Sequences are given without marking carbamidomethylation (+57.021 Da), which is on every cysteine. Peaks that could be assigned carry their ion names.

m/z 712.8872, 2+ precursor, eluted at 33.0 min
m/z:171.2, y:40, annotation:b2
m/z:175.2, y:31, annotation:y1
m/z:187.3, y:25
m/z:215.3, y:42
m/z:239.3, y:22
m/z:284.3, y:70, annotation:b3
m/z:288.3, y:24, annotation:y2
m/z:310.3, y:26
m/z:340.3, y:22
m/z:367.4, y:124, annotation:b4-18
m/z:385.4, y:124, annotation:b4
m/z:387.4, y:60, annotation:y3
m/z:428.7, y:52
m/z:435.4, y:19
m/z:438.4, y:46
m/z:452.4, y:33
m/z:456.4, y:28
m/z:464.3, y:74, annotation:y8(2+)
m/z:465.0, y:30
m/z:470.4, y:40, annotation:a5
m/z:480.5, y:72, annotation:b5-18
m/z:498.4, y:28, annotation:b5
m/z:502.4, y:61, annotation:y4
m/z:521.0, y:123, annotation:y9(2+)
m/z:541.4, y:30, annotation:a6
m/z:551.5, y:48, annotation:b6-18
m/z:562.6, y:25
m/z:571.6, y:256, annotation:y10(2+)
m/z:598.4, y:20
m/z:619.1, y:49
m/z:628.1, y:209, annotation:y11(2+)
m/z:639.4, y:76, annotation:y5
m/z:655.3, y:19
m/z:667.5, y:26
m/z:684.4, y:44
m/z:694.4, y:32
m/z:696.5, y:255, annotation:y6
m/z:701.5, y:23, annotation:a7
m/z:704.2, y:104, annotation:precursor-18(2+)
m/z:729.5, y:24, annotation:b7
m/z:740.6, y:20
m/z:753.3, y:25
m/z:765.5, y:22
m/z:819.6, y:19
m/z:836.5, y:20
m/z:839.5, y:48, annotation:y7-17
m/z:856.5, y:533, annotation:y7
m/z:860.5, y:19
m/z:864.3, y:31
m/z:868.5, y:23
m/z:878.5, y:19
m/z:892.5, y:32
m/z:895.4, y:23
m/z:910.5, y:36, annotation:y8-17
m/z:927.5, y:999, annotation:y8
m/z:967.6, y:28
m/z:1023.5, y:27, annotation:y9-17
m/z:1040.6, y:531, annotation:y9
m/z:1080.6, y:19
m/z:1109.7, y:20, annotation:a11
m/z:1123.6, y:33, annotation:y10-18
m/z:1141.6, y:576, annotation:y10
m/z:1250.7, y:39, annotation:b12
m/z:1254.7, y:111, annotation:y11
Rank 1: GLLTLACGHDVLR (secure, 99%)
Mods: only the fixed ones; Calculated mass: 1423.7606 Da; Share of listed intensity explained: 85%; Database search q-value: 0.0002; Order not fixed by the main ion series: G1-L2

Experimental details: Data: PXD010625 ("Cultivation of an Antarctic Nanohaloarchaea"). Sample details: run type: fraction series; organism: Candidatus Nanohaloarchaeum antarcticus with Halorubrum lacusprofundi (enrichment co-culture); material: cells (whole cell protein extract); extract: SDS-PAGE gel slice, in-gel trypsin digest; fraction: gel slice 52-95 kDa. Proteolytic enzyme: trypsin. The mass spectrometer used for acquisition was Orbitrap Fusion Lumos. MS2 resolution: low (0.5 m/z tolerance).